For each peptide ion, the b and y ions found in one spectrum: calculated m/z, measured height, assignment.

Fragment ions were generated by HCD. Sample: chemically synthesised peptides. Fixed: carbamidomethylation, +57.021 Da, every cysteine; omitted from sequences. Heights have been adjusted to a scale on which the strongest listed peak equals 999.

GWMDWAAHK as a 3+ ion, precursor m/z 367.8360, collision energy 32
- 142.589 22 y2(2+)
- 147.113 265 y1
- 178.108 20 y3(2+)
- 213.627 30 y4(2+)
- 244.108 824 b2
- 284.172 999 y2
- 306.666 79 y5(2+)
- 355.209 652 y3
- 364.180 61 y6(2+)
- 426.246 828 y4
- 429.700 63 y7(2+)
- 490.175 18 b4
- 612.325 610 y5
- 727.352 683 y6
- 858.393 19 y7

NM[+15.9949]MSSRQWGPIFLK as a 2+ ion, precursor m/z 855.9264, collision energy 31
- 147.113 726 y1
- 260.197 784 y2
- 407.265 807 y3
- 547.729 428 b9(2+)
- 596.255 999 b10(2+)
- 617.402 240 y5
- 652.797 442 b11(2+)
- 674.424 400 y6
- 1037.429 394 b8
- 1094.451 763 b9
- 1304.587 504 b11
- 1451.656 421 b12

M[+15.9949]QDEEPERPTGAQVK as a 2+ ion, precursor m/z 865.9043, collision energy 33
- 147.113 387 y1
- 246.181 516 y2
- 276.101 450 b2
- 374.240 107 y3
- 391.128 384 b3
- 445.277 94 y4
- 502.298 94 y5
- 520.171 242 b4
- 541.801 165 y10(2+)
- 643.770 53 b11(2+)
- 649.213 320 b5
- 670.844 312 y12(2+)
- 700.399 242 y7
- 728.357 158 y13(2+)
- 743.317 307 b13(2+)
- 792.387 110 y14(2+)
- 856.500 170 y8
- 875.309 71 b7
- 1031.410 166 b8
- 1082.595 999 y10
- 1211.638 221 y11
- 1340.680 219 y12
- 1357.569 97 b12
- 1455.707 325 y13
- 1485.627 128 b13
- 1584.696 92 b14

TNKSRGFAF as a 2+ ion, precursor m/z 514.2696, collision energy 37
- 166.086 635 y1
- 216.098 165 b2
- 237.123 167 y2
- 322.677 14 b6(2+)
- 342.677 18 y6(2+)
- 396.212 47 b7(2+)
- 406.724 127 y7(2+)
- 431.730 54 b8(2+)
- 463.746 125 y8(2+)
- 587.326 33 b5
- 597.314 117 y5
- 644.347 45 b6
- 684.346 999 y6
- 791.416 122 b7
- 812.441 838 y7
- 862.453 105 b8
- 926.484 140 y8

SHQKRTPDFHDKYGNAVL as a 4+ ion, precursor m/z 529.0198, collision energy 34
- 132.102 999 y1
- 225.098 943 b2
- 231.170 242 y2
- 319.180 47 b5(2+)
- 353.157 139 b3
- 369.704 29 b6(2+)
- 412.207 76 b10(3+)
- 450.550 61 b11(3+)
- 475.744 801 b8(2+)
- 493.248 68 b12(3+)
- 544.943 42 y14(3+)
- 547.602 79 b13(3+)
- 549.278 234 b9(2+)
- 566.610 48 b14(3+)
- 604.624 176 b15(3+)
- 617.807 283 b10(2+)
- 628.303 490 b16(3+)
- 637.353 49 b5
- 675.321 452 b11(2+)
- 738.401 52 b6
- 739.368 136 b12(2+)
- 849.411 66 b14(2+)
- 941.951 62 b16(2+)
- 950.480 175 b8
- 1097.549 78 b9
- 1349.635 30 b11

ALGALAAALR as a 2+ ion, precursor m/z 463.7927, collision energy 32
- 175.119 137 y1
- 185.128 253 b2
- 242.150 369 b3
- 288.203 34 y2
- 307.703 16 y6(2+)
- 313.187 174 b4
- 359.240 60 y3
- 426.271 18 b5
- 428.274 6 y9(2+)
- 430.277 237 y4
- 497.308 8 b6
- 501.314 553 y5
- 568.345 9 b7
- 614.398 416 y6
- 685.436 105 y7
- 742.457 999 y8
- 855.541 12 y9